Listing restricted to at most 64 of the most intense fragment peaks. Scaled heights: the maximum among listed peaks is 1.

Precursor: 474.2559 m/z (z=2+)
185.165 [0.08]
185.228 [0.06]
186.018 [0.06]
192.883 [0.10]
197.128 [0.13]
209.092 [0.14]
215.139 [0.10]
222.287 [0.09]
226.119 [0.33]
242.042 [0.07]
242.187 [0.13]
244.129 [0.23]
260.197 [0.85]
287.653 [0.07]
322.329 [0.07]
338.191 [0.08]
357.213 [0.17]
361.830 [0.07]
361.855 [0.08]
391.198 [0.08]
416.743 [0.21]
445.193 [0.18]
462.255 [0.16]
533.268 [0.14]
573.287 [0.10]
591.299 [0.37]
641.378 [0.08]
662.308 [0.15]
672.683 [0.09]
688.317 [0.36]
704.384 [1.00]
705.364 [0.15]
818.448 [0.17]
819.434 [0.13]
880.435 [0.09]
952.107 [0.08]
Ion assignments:
ion	m/z
y6	704.384
y2	260.197
y5	591.299
b6	688.317
b2-18	226.119
b2	244.129
y7^2	416.743
LESD internal	445.193
b3	357.213
y4	462.255
y2-18	242.187
b5	573.287
Ranked matches:
- DKLESDLK [secure]
Mods: none
Elemental formula: C40H70N10O16
Theoretical neutral mass: 946.4971 Da
Error: +0.1 ppm
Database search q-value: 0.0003
Protein's organism: Saccharomyces cerevisiae
Order not shown by the fragments: L7-K8

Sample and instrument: The sample was taken from Saccharomyces cerevisiae. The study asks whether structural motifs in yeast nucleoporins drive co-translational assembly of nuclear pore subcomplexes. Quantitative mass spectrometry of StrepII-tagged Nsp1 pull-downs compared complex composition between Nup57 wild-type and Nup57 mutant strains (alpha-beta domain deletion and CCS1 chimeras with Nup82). Conditions of this sample: material: affinity pull-down eluate. Protein digestion was performed with trypsin. Which instrument? Orbitrap Fusion Lumos. The peak lists were processed by MaxQuant, which moves fragments of known charge to their 1+ m/z.